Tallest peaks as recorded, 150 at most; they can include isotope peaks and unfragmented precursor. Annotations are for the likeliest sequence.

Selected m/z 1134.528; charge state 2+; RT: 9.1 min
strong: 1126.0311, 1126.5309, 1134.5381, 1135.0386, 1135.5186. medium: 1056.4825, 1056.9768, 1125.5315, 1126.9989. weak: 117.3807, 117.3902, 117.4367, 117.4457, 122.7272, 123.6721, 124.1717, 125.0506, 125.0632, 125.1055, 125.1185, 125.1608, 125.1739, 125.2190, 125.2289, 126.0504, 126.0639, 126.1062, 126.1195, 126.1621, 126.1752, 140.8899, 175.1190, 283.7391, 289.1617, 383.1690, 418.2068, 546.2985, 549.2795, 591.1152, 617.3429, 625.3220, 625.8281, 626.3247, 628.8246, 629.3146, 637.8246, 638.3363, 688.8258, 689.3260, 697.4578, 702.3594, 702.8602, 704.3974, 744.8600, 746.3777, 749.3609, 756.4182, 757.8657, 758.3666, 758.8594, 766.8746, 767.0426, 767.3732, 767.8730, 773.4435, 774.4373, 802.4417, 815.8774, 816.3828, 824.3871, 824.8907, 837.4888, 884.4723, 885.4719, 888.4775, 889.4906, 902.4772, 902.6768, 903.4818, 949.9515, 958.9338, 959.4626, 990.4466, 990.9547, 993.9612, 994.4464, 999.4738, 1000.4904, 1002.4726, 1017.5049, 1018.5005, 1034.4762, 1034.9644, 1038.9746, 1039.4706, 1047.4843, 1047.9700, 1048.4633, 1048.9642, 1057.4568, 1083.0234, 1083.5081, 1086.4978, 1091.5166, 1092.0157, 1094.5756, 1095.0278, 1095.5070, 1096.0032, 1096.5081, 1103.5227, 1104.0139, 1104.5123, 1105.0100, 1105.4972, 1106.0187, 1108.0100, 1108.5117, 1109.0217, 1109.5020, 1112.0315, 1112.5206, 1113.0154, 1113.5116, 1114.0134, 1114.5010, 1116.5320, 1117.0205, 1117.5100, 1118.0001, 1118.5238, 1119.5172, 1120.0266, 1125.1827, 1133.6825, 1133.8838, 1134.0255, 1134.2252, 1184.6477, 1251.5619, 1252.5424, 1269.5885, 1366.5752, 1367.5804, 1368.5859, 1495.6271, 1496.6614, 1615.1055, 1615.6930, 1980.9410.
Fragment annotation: 175.1190 y1, 289.1617 y2, 418.2068 y3, 546.2985 y4, 773.4435 y6, 902.4772 y7, 1017.5049 y8, 637.8246 y10(2+), 702.3594 y11(2+), 766.8746 y12(2+), 824.3871 y13(2+), 1002.4726 y17(2+), 1251.5619 b11, 1366.5752 b12, 1495.6271 b13, 990.4466 b17(2+), 1047.4843 b18(2+), 756.4182 y6-NH3, 884.4723 y7-H2O, 1000.4904 y8-NH3, 628.8246 y10-H2O(2+), 629.3146 y10-NH3(2+), 757.8657 y12-H2O(2+), 758.3666 y12-NH3(2+), 815.8774 y13-NH3(2+), 949.9515 y16-H2O(2+), 993.9612 y17-NH3(2+), 1038.9746 b18-NH3(2+), 1125.5315 precursor-H2O(2+), 1126.0311 precursor-NH3(2+), 702.8602 y11(2+) M+1, 767.3732 y12(2+) M+1, 767.8730 y12(2+) M+2, 816.3828 y13-NH3(2+) M+1, 824.8907 y13(2+) M+1, 885.4719 y7-H2O M+1, 903.4818 y7 M+1, 990.9547 b17(2+) M+1, 1018.5005 y8 M+1, 1039.4706 b18-NH3(2+) M+1, 1126.5309 precursor-NH3(2+) M+1, 1367.5804 b12 M+1, 1368.5859 b12 M+2
Leading candidate: TYSPTADEETRDEARKENR 99%
Molecular formula: C91H146N30O38 | Calculated mass: 2267.0414 Da | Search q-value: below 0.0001 | Protein match: OmpA/MotB domain protein (Amuc_0682, B2UPY4) | Location: 413-431

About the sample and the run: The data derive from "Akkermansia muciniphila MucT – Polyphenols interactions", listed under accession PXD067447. Taxon: Akkermansia muciniphila ATCC BAA-835. Protease: trypsin. Data were collected with HCD fragmentation on Orbitrap Exploris 480.